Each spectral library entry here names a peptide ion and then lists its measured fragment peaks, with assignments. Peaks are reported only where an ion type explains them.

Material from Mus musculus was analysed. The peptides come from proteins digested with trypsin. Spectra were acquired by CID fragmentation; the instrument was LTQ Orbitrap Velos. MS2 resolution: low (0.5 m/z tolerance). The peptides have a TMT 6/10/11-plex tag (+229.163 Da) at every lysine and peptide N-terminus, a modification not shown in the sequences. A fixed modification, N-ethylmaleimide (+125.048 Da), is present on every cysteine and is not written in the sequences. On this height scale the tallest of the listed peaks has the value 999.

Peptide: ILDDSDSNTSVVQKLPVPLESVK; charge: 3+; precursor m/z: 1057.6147
488.3|65 b7++
571.4|109 b3
686.3|118 b4
784.5|67 y10++
888.5|170 b6
898.4|124 y12++
901.6|309 y6
902.5|116 y6 M+1
981.1|382 b14++
1037.8|999 b15++
1097.7|361 y8
1135.8|345 b17++
1142.3|218 y17++
1243.4|124 y19++
1300.9|197 y20++
1358.1|72 y21++
How sure: 99%

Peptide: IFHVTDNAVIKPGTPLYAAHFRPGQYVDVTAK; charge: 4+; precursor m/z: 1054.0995
490.4|55 b2
564.4|48 b8++
627.4|83 b3
647.4|123 y4
648.4|49 y4 M+1
726.6|65 b4
849.0|460 b11++
942.6|108 b6
943.8|62 b6 M+1
958.9|205 y22+++
976.6|61 b14++
1026.6|68 y16++
1091.3|175 y26+++
1131.8|185 y18++
1163.6|294 y28+++ or b17++
1189.7|272 b18-H2O++ or b28+++
1196.3|124 y29+++
1210.6|54 y20++
1226.6|77 b9
1227.5|60 b9 M+1
1242.1|175 y30+++
1259.3|999 y21++
1291.1|257 y31+++
1339.7|70 b10
1340.6|63 b10 M+1
1437.8|138 y22++
How sure: 99%

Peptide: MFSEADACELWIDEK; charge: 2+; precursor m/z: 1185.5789
376.3|412 y1
505.5|488 y2
795.5|402 b5
910.4|999 b6
911.4|390 b6 M+1
919.4|354 y5
1032.6|225 y6
1209.7|281 b8
1338.6|408 b9
1389.5|477 y8
1442.7|247 y9-H2O
1451.6|419 b10
1460.7|973 y9
1575.7|223 y10
1637.7|255 b11
1750.7|456 b12
1865.7|832 b13
How sure: 99%

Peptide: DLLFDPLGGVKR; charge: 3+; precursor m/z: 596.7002
478.4|999 y7++
570.5|20 b9-H2O++
722.5|24 y11++
833.4|377 b5
834.4|79 b5 M+1
How sure: 99%

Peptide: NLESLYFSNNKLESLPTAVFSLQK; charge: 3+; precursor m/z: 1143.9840
586.4|120 b3
704.5|121 y4
705.5|66 y4 M+1
786.3|65 b5
851.5|118 y5
941.7|158 b12++
949.5|141 b6
950.6|230 y6
992.2|85 y22+++
1006.3|399 b13++
1040.7|176 b14-H2O++
1049.8|643 b14++
1067.6|108 y15++
1096.8|390 b7 or b15-H2O++
1106.4|896 b15++
1124.3|126 y16++
1202.8|63 y9-NH3
1219.7|999 y9
1220.7|454 y9 M+1
1290.4|269 b19++
1323.0|166 y19++
1332.7|78 y10
1333.7|67 y10 M+1
1398.4|67 b21-H2O++
1419.9|138 y11
1548.9|98 y12
1549.9|87 y12 M+1
How sure: 99%